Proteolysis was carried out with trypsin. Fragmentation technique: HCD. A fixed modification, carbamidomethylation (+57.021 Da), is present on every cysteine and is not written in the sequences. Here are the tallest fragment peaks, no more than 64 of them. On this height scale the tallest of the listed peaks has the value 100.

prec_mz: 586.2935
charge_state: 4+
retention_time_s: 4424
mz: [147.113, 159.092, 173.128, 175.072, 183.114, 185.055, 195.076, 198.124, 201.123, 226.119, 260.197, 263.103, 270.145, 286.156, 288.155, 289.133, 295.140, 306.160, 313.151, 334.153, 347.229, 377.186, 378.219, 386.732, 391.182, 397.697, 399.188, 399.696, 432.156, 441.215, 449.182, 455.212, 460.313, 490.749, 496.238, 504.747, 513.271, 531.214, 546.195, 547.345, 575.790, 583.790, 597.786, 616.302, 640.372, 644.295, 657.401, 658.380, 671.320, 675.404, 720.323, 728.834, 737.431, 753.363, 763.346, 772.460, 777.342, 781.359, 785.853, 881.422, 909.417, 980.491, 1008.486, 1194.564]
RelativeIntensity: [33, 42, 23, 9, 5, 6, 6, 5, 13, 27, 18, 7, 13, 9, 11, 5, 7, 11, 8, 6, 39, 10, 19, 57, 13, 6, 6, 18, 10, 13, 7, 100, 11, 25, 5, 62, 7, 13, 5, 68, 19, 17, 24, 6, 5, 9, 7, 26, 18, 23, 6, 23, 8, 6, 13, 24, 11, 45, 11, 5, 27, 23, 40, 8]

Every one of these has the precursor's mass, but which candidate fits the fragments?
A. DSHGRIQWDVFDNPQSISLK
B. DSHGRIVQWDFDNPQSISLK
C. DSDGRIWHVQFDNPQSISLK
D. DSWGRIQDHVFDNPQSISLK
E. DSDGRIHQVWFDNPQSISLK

Answer: E
b and y ions that find a matching peak: 14 for A, 13 for B, 15 for C, 13 for D and 21 for E.

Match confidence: 99%
Peak annotations: y1 147.113; imm W 159.092; internal SI-CO 173.128; a2 175.072; internal SI-H2O 183.114; b2-H2O 185.055; internal PQ-CO 198.124; internal SI 201.123; internal PQ 226.119; y2 260.197; internal FD 263.103; internal SIS-H2O 270.145; internal VW 286.156; internal SIS 288.155; internal PQS-H2O 295.140; internal WF-CO 306.160; internal PQS 313.151; internal WF 334.153; y3 347.229; y7-NH3++ 378.219; y7++ 386.732; b7++ 391.182; internal WFD 449.182; b8++ 455.212; y4 460.313; b9-NH3++ 496.238; b9++ 504.747; internal PQSIS 513.271; b5 531.214; y5 547.345; b10++ 597.786; a6 616.302; b6 644.295; y6-NH3 658.380; b11++ 671.320; y6 675.404; b12-NH3++ 720.323; b12++ 728.834; a7 753.363; b7-H2O 763.346; y7 772.460; b13-NH3++ 777.342; b7 781.359; b13++ 785.853; a8 881.422; b8 909.417; a9 980.491; b9 1008.486; b10 1194.564